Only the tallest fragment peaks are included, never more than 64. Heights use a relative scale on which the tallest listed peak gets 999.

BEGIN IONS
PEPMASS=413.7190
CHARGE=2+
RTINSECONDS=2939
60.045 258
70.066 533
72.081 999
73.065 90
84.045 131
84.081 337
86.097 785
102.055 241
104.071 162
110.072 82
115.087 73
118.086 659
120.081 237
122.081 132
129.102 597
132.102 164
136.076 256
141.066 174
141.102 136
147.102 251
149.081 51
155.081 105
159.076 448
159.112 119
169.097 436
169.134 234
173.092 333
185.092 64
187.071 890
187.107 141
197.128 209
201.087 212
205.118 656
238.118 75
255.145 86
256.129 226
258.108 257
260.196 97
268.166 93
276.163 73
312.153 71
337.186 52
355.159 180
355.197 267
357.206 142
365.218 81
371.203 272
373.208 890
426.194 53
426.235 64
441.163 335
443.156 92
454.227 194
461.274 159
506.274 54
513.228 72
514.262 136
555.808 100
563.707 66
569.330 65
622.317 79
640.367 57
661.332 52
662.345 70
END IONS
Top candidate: GEAPVPASV (confident)
PTMs: none; Mass error: +0.3 ppm; Matched intensity: 61%; Bonds covered: 6 of 8; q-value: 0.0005; Species: Homo sapiens; Measured neutral mass: 825.423 Da
Fragment assignments:
  118.09 y(1) +V
  205.12 y(2) +S
  373.21 y(4) +PA
  569.33 y(6) +PV
  640.37 y(7) +A
  187.07 b(2) +GE
  258.11 b(3) +A
  355.16 b(4) +P
  454.23 b(5) +V
  622.32 b(7) +PA
  187.11 y(2)-18
  355.20 y(4)-18
  159.08 a(2)
  426.24 a(5)
  141.10 AP-28 internal
  169.10 AP internal
  169.13 PV-28 internal
  173.09 EA-28 internal
  197.13 PV internal
  201.09 EA internal
  238.12 PAS-18 internal
  256.13 PAS internal
  268.17 APV internal
  365.22 APVP internal
  60.05 immonium S
  70.07 immonium P
  72.08 immonium V
  84.05 immonium E-18
  102.06 immonium E

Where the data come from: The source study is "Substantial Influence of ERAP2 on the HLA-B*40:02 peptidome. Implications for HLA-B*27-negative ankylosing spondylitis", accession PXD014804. The biological material was derived from Homo sapiens. Recorded for this sample: strain: HMy2.C1R transfected with HLA-B*40:02; material: B lymphoblastoid cells; extract: HLA class I-bound peptides (W6/32 immunoaffinity, acid elution). No protease was used to prepare these peptides. Fragment spectra were generated by HCD and measured on Q Exactive.